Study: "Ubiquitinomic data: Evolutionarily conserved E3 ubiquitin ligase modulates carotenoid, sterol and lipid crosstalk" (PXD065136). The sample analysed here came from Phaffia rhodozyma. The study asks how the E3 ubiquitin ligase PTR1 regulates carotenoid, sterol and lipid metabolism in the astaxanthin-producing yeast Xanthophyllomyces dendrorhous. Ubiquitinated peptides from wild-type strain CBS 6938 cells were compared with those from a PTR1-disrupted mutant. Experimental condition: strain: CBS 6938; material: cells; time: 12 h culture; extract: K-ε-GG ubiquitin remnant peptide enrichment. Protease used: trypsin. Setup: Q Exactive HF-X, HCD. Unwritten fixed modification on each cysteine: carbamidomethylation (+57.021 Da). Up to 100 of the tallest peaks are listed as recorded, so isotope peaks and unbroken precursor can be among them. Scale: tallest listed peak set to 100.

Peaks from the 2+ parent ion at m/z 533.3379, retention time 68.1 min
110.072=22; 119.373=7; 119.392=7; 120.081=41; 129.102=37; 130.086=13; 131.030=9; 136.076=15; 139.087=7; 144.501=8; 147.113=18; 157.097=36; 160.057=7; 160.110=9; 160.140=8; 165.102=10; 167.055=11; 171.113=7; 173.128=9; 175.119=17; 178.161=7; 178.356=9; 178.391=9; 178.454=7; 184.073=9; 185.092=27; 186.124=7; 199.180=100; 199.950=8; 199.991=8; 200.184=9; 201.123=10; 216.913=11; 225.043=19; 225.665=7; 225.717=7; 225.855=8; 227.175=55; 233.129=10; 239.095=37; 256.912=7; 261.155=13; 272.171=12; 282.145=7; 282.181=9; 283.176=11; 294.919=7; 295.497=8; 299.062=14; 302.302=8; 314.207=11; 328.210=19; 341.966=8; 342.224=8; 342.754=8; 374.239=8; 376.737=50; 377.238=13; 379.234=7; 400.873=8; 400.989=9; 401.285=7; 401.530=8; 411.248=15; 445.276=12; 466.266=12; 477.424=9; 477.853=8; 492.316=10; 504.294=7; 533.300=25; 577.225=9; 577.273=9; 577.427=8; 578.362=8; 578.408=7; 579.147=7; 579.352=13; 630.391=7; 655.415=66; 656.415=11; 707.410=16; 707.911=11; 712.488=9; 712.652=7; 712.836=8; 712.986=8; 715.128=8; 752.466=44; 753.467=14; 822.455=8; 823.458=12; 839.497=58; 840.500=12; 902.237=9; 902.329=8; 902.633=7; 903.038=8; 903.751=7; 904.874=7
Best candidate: LLSPPIAINK
How sure: confident
Modifications: none | Precursor mass error: +1.7 ppm | Cleavages seen: 7 of 9 | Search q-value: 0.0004 | Measured neutral mass: 1064.661 Da | Residues whose order the peaks leave open: P5-I6
Peaks accounted for: 199.180 -> a(2) | 655.415 -> y(6) | 839.497 -> y(8) | 227.175 -> b(2) | 376.737 -> y(7)(2+) | 752.466 -> y(7) | 129.102 -> y(1)-H2O | 328.210 -> y(6)(2+) | 147.113 -> y(1) | 411.248 -> y(8)-H2O(2+) | 753.467 -> y(7)+i | 377.238 -> y(7)(2+)+i | 261.155 -> y(2) | 130.086 -> y(1)-NH3 | 445.276 -> y(4) | 840.500 -> y(8)+i | 314.207 -> b(3) | 656.415 -> y(6)+i | 492.316 -> PPIAI internal | 200.184 -> a(2)+i | 282.181 -> PIA internal | 374.239 -> y(3) | 282.145 -> SPP internal | 379.234 -> PPIA internal